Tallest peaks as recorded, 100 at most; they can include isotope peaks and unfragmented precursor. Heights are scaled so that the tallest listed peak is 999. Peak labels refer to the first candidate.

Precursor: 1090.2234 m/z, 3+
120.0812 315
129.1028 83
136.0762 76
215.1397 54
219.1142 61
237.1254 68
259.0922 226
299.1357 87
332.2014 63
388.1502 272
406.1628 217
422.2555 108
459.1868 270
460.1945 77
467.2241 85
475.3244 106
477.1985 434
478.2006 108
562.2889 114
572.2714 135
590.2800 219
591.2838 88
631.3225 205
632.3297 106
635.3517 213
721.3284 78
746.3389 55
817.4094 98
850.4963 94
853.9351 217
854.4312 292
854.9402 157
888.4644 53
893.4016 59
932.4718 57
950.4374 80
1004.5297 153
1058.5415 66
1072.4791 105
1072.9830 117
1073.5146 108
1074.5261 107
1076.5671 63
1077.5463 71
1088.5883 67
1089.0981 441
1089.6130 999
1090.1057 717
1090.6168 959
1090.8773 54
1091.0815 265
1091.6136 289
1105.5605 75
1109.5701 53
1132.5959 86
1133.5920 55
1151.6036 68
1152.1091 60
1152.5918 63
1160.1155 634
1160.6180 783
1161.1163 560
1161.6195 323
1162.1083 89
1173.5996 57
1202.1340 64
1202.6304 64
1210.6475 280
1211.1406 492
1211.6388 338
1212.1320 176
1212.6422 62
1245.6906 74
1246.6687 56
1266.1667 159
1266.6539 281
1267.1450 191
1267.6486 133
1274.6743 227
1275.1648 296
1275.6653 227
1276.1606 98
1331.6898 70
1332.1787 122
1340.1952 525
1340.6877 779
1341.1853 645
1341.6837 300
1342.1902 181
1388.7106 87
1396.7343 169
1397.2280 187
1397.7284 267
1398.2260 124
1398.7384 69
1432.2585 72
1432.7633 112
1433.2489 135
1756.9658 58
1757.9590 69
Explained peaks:
ion	m/z
y(4)	475.3244
y(9)	1004.5297
y(10) +Q	1132.5959
y(11) +I	1245.6906
y(21)²⁺	1160.1155
y(22)²⁺ +T	1210.6475
y(23)²⁺ +Q	1274.6743
y(24)²⁺ +M	1340.1952
y(25)²⁺ +I	1396.7343
y(26)²⁺ +A	1432.2585
b(2) +EE	259.0922
b(3) +F	406.1628
b(4) +A	477.1985
b(5) +I	590.2800
b(6) +M	721.3284
b(8) +QT	950.4374
y(1)-H2O	129.1028
y(21)-NH3²⁺	1151.6036
y(22)-NH3²⁺	1202.1340
y(23)-NH3²⁺	1266.1667
y(24)-NH3²⁺	1331.6898
b(3)-H2O	388.1502
b(4)-H2O	459.1868
b(5)-H2O	572.2714
a(5)	562.2889
internal-FA	219.1142
imm F	120.0812
imm Y	136.0762
b(4)-H2O+i	460.1945
b(4)+i	478.2006
b(5)+i	591.2838
y(10)+i	1133.5920
y(21)-NH3²⁺+i	1152.1091
y(21)²⁺+i	1160.6180
y(21)²⁺+2i	1161.1163
y(21)²⁺+3i	1161.6195
y(22)-NH3²⁺+i	1202.6304
y(22)²⁺+i	1211.1406
y(22)²⁺+2i	1211.6388
y(22)²⁺+3i	1212.1320
y(23)²⁺+i	1275.1648
y(23)²⁺+2i	1275.6653
y(23)²⁺+3i	1276.1606
y(24)²⁺+i	1340.6877
y(24)²⁺+2i	1341.1853
y(24)²⁺+3i	1341.6837
y(25)²⁺+i	1397.2280
y(25)²⁺+2i	1397.7284
y(25)²⁺+3i	1398.2260
y(26)²⁺+i	1432.7633
Candidate: EEFAIMQTPAGELYDKSIIQSAQQDSIKK
Match confidence: very strong
PTMs: none
Theoretical neutral mass: 3267.6333 Da
Share of listed intensity explained: 58%
Backbone bonds with an ion: 11 of 28
Protein: Stalled ribosome sensor GCN1 (GCN1, Q92616)
Species: Homo sapiens

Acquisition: The origin of the sample is Homo sapiens. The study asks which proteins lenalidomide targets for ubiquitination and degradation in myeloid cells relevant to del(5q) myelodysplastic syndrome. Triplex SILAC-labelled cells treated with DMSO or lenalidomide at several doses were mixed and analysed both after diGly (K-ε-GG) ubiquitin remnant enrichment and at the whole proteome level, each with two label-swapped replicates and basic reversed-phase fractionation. The sample: extract: whole proteome; method: triplex SILAC (light/medium/heavy), basic reversed-phase fractionation, Q Exactive; silac mix: light DMSO, medium lenalidomide 1 uM, heavy lenalidomide 10 uM; fraction: 10. Digestion protease: trypsin. Acquired with HCD fragmentation.